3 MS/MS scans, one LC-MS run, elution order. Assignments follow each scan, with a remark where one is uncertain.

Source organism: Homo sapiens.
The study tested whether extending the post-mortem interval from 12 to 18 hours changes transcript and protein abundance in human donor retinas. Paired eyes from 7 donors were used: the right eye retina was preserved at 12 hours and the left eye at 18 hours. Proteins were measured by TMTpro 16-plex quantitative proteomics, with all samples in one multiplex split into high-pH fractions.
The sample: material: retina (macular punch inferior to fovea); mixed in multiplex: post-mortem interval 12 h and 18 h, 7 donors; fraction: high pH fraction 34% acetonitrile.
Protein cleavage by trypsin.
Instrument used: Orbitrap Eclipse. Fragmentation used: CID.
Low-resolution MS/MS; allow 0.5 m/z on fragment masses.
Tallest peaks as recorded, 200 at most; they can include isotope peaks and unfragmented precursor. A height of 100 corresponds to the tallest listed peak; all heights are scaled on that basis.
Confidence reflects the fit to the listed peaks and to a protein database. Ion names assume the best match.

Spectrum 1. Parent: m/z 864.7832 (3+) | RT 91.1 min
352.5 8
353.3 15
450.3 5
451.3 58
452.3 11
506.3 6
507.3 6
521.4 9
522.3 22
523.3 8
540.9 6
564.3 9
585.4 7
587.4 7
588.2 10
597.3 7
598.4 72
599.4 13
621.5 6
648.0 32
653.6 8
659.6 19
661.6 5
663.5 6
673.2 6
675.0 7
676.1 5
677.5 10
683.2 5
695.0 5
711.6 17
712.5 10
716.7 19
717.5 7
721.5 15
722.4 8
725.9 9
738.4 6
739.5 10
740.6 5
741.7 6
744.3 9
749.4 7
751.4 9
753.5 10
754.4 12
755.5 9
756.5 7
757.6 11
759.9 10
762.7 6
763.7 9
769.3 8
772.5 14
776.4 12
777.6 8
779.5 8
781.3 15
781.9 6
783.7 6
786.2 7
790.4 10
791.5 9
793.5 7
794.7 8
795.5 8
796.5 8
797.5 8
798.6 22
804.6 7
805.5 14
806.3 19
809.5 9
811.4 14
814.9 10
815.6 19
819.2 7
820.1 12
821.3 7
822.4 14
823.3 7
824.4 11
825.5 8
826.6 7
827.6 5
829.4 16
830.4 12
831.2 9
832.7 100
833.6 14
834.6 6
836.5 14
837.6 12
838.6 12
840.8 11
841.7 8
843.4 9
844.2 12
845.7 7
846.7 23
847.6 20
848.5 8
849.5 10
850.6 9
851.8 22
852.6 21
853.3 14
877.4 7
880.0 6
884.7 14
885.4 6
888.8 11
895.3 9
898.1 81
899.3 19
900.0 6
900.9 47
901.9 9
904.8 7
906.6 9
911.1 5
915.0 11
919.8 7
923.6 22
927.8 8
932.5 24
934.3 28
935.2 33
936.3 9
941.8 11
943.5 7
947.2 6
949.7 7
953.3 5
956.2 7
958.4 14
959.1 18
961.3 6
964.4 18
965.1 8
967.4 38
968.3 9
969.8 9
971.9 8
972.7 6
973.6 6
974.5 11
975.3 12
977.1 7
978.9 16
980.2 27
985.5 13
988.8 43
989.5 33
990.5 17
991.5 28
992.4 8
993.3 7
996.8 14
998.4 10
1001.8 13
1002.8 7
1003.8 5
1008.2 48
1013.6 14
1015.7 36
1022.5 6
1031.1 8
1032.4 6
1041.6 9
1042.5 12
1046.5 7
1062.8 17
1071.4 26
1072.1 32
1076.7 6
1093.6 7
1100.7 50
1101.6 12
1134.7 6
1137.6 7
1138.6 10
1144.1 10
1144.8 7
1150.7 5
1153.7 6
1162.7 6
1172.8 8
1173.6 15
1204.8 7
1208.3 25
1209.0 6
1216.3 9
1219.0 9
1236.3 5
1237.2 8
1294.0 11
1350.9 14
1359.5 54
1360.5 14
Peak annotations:
451.3  y(1)
598.4  y(2)
711.6  y(3)
798.6  y(4)
1013.6  y(6)
943.5  b(6)
1042.5  b(7)
1173.6  b(8)
790.4  b(12)++
898.1  b(14)++
452.3  y(1) iso1
599.4  y(2) iso1
Hits:
  [TMTpro]-LTGGYM[Oxidation]VMGDSFNTSLFK[TMTpro], probability 80%
  [TMTpro]-LTGGYMVM[Oxidation]GDSFNTSLFK[TMTpro], probability 5%
The fragments leave the site open.

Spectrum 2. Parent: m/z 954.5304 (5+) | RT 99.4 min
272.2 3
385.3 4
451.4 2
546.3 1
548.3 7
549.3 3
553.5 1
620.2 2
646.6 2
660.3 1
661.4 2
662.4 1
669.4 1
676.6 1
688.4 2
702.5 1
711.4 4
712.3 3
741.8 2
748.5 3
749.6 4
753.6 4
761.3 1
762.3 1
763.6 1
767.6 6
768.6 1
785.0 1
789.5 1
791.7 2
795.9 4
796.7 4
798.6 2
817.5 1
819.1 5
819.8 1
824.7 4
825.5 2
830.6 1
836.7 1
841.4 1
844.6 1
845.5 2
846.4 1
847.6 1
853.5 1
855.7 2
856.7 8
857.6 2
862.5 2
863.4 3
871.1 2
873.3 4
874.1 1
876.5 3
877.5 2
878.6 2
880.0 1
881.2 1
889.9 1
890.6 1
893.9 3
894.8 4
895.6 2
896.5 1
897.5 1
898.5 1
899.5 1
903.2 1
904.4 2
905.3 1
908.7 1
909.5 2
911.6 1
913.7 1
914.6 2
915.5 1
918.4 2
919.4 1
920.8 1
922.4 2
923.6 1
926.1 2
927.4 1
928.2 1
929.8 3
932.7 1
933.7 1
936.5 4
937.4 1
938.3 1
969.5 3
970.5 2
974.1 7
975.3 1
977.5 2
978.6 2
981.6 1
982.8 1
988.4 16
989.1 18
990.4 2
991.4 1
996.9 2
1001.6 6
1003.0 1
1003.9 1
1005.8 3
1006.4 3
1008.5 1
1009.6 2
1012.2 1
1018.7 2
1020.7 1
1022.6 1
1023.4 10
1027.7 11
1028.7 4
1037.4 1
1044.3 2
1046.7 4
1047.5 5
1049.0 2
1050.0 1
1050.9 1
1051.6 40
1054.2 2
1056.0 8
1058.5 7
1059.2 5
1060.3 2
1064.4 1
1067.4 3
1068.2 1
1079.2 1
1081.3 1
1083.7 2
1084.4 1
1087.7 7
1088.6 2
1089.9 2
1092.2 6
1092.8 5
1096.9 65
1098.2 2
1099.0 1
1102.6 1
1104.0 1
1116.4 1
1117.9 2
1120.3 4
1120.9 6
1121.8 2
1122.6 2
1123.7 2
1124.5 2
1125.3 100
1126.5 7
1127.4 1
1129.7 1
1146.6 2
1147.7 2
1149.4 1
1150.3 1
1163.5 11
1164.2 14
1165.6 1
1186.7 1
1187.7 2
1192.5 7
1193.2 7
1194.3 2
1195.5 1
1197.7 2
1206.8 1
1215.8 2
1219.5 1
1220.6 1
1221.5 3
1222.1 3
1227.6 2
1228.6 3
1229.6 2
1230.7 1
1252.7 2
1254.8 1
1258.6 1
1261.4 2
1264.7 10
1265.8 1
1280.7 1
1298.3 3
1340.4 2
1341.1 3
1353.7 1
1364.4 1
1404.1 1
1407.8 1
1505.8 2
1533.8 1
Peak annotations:
272.2  y(2)
385.3  y(3)
548.3  y(4)
661.4  y(5)
748.5  y(6)
876.5  y(7)
1187.7  y(21)++
988.4  b(23)+++
1163.5  b(28)+++
549.3  y(4) iso1
662.4  y(5) iso1
Hits:
  [TMTpro]-TGK[TMTpro]PLSVELGPGIM[Oxidation]GAIFDGIQRPLSDISSQTQSIYIPR picked at isotope +2, probability 98%
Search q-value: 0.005 | Stretches of unproven order: T1-F18, D19-R23, P24-I28, S29-T32, P38-R39

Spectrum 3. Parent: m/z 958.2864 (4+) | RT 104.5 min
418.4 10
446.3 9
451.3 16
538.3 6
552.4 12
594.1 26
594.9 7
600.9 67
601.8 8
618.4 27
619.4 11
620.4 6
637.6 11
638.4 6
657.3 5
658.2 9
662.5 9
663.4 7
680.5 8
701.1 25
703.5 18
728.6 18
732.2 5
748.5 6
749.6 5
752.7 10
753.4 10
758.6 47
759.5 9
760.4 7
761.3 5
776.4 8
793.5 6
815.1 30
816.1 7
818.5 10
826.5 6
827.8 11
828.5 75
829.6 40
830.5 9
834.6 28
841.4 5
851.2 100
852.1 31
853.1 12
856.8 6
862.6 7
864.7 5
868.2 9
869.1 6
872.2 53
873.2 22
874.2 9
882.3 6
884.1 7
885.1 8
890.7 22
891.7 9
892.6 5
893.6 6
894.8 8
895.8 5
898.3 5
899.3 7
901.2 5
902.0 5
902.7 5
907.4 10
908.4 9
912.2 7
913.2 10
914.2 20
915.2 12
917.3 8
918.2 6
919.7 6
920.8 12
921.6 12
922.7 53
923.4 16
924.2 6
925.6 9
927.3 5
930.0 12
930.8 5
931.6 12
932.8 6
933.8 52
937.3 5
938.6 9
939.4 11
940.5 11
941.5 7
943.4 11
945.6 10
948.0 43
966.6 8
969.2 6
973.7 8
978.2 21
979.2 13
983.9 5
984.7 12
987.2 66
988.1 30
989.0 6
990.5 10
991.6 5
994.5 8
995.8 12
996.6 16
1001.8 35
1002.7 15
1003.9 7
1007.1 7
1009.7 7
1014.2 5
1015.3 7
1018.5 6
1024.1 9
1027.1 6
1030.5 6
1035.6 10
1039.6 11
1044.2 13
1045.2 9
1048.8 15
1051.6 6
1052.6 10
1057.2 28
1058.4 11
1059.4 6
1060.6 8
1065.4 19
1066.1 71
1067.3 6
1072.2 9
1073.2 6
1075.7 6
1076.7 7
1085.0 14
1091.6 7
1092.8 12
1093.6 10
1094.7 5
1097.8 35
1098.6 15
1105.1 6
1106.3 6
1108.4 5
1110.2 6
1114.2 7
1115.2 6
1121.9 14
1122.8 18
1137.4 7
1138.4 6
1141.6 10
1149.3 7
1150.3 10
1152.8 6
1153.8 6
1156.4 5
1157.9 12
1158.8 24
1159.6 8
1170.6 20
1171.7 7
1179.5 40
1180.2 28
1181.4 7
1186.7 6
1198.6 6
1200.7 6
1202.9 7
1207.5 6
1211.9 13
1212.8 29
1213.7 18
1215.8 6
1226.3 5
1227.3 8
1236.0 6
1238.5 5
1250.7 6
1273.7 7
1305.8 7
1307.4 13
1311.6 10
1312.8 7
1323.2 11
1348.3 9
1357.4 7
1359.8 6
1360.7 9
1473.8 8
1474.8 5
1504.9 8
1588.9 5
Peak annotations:
451.3  y(1)
538.3  y(2)
776.4  y(4)
990.5  y(6)
1200.7  y(8)
600.9  y(8)++
758.6  y(11)++
815.1  y(12)++
922.7  y(14)++
987.2  y(15)++
1179.5  y(18)++
1001.8  y(24)+++
418.4  b(1)
618.4  b(3)
828.5  b(5)
925.6  b(6)
1039.6  b(7)
1186.7  b(8)
1273.7  b(9)
1360.7  b(10)
1473.8  b(11)
851.2  b(13)++
1044.2  b(16)++
619.4  b(3) iso1
829.6  b(5) iso1
991.6  y(6) iso1
1474.8  b(11) iso1
Hits:
  [TMTpro]-ISLPLPNFSSLNLRETN[Deamidated]LDSLPLVDTHSK[TMTpro], probability 55%
  [TMTpro]-ISLPLPNFSSLN[Deamidated]LRETNLDSLPLVDTHSK[TMTpro], probability 20%
  [TMTpro]-ISLPLPNFSSLNLR[Deamidated]ETNLDSLPLVDTHSK[TMTpro], probability 10%
The fragments leave the site open.